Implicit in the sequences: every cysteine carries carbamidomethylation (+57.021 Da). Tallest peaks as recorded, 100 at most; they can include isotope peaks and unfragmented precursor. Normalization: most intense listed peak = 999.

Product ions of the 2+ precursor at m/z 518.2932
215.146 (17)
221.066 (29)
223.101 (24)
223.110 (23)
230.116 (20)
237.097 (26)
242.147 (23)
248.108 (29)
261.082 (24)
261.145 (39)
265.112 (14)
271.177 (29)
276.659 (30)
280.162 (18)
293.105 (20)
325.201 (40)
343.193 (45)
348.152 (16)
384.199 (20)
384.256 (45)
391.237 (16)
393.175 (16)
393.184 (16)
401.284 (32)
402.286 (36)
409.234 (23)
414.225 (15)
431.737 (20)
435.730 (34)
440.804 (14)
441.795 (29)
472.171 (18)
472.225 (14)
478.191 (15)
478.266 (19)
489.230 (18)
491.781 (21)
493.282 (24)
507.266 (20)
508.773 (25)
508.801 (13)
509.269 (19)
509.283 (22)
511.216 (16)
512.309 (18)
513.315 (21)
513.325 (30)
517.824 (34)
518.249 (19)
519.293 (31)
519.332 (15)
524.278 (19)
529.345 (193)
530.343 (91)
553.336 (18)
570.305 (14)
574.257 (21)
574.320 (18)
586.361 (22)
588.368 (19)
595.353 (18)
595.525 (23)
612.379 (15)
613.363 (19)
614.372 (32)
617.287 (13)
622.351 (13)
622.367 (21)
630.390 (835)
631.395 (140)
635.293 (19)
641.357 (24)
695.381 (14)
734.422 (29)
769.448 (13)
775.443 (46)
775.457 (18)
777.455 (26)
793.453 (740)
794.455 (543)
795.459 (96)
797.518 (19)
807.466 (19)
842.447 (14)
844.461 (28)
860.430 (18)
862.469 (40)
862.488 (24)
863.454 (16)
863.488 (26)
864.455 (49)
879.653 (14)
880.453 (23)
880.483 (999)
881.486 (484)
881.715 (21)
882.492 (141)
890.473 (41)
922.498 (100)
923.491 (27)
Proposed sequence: [Acetyl]-LSYTQLLR
Assignment confidence: highly likely
PTMs: acetylation on the N-terminus; Share of listed intensity explained: 72%; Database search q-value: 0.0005; Measured neutral mass: 1034.572 Da; Order not shown by the fragments: L6-R8
Annotation:
- 242.147: int QL
- 271.177: y(2)-NH3+
- 343.193: int TQL
- 384.256: y(3)-NH3+
- 393.175: int YTQ
- 401.284: y(3)+
- 431.737: y(7)-H2O++
- 489.230: b(4)-H2O+
- 509.283: precursor-H2O++
- 512.309: y(4)-NH3+
- 529.345: y(4)+
- 612.379: y(5)-H2O+
- 613.363: y(5)-NH3+
- 617.287: b(5)-H2O+
- 630.390: y(5)+
- 631.395: y(5)+ isotope
- 635.293: b(5)+
- 775.443: y(6)-H2O+
- 793.453: y(6)+
- 794.455: y(6)+ isotope
- 795.459: y(6)+ 2nd isotope
- 862.469: y(7)-H2O+
- 863.454: y(7)-NH3+
- 880.483: y(7)+
- 881.486: y(7)+ isotope
- 882.492: y(7)+ 2nd isotope

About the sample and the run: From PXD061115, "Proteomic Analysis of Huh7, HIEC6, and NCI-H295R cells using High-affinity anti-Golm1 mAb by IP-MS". Sample from Homo sapiens. Sample conditions: strain: HIEC-6; treatment: control IgG pull-down; extract: immunoprecipitation. The protein sample was treated with trypsin for digestion. MS used: Bruker Daltonics timsTOF series.